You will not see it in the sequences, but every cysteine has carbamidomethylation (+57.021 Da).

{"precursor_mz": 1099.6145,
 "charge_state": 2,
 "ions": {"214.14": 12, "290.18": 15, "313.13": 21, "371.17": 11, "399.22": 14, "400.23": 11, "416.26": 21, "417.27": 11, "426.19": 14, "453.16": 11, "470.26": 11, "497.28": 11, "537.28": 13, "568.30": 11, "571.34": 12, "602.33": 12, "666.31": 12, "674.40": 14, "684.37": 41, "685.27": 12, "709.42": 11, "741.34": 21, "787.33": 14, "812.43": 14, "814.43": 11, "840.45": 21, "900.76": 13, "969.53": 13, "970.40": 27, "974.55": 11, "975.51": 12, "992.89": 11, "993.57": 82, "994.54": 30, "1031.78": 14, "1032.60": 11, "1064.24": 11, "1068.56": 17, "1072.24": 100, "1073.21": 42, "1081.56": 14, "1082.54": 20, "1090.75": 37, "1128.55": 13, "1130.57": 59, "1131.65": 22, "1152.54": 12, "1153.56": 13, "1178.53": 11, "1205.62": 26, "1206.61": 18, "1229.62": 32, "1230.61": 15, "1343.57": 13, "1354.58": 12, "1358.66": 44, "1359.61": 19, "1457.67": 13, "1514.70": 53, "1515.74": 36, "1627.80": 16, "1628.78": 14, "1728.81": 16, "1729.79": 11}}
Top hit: K[Label:13C(6)15N(2)]YVATLGVEVHPLVFHTNR[Label:13C(6)15N(4)]
ID confidence: very strong, 99%
PTMs: a heavy SILAC label on K1 and a heavy SILAC label on R19 | Formula: C89[13C]12H158N22[15N]6O26 | Calculated monoisotopic mass: 2197.2127 Da | Matched intensity: 60% | Bond coverage: 11 of 18 | Protein match: GTP-binding nuclear protein Ran (RAN, P62826) | Protein positions: 38-56
Explained peaks:
537.28 y4
993.57 y8
1130.57 y9
1229.62 y10
1358.66 y11
1457.67 y12
1514.70 y13
1627.80 y14
814.43 y14²⁺
1728.81 y15
1031.78 y18²⁺
399.22 b3
470.26 b4
571.34 b5
741.34 b7
840.45 b8
969.53 b9
1068.56 b10
1205.62 b11
975.51 y8-H2O
453.16 b4-NH3
371.17 a3
812.43 a8
666.31 b6-H2O or y5-H2O
684.37 b6 or y5
1090.75 precursor-H2O²⁺
994.54 y8+i
1131.65 y9+i
1206.61 b11+i
1230.61 y10+i
1359.61 y11+i
1515.74 y13+i
1628.78 y14+i
1729.79 y15+i

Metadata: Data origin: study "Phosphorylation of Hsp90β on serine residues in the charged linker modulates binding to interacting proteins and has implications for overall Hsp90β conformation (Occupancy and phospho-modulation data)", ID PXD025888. The sample analysed here came from Homo sapiens. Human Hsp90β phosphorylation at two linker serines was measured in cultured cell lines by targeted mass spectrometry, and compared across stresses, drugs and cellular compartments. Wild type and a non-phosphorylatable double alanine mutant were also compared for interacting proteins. Data were collected on Orbitrap Fusion. The fragment scans are low resolution (about ±0.5 m/z).